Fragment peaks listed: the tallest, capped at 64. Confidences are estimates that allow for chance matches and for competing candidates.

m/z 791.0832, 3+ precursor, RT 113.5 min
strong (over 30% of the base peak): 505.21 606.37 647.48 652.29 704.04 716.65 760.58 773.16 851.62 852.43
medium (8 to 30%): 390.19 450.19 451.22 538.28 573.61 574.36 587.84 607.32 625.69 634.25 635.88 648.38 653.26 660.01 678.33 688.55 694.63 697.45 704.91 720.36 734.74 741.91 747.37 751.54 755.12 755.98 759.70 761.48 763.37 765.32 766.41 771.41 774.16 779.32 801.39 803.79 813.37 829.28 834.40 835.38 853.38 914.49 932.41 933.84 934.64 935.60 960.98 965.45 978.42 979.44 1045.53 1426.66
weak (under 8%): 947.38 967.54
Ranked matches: {"[+304.2071]-DSVPMGSPAFLLSLFDGGTR": "99%"}
Modified residues: a TMTpro tag on the N-terminus
Elemental formula: C100[13C]7H168N24[15N]2O32S
Monoisotopic mass: 2370.2214 Da
Intensity explained: 58%
Bond coverage: 10 of 19
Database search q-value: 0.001
Species: Homo sapiens
Explained peaks: 390.19 y4; 505.21 y5; 606.37 b3; 607.32 b3+i; 634.25 y6-H2O; 647.48 b10^2; 652.29 y6; 653.26 y6+i; 697.45 y13^2; 704.04 b11^2; 747.37 y7-H2O; 751.54 b12-H2O^2; 760.58 b12^2; 765.32 y7; 766.41 y7+i; 834.40 b5; 851.62 b14-H2O^2; 852.43 y8; 853.38 y8+i; 947.38 y9-H2O; 965.45 y9; 967.54 y19-H2O^2; 978.42 b7; 979.44 b7+i

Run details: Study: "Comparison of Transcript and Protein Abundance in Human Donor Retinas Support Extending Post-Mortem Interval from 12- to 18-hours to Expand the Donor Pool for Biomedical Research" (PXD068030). Derived from Homo sapiens. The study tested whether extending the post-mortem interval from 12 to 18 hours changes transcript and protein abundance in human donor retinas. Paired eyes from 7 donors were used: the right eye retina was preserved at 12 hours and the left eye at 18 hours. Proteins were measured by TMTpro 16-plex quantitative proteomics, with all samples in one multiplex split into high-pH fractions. Sample conditions: material: retina (macular punch inferior to fovea); mixed in multiplex: post-mortem interval 12 h and 18 h, 7 donors; fraction: high pH fraction 34% acetonitrile. Proteins were digested with trypsin. MS/MS on Orbitrap Eclipse, fragmentation by CID. MS2 resolution: low (0.5 m/z tolerance).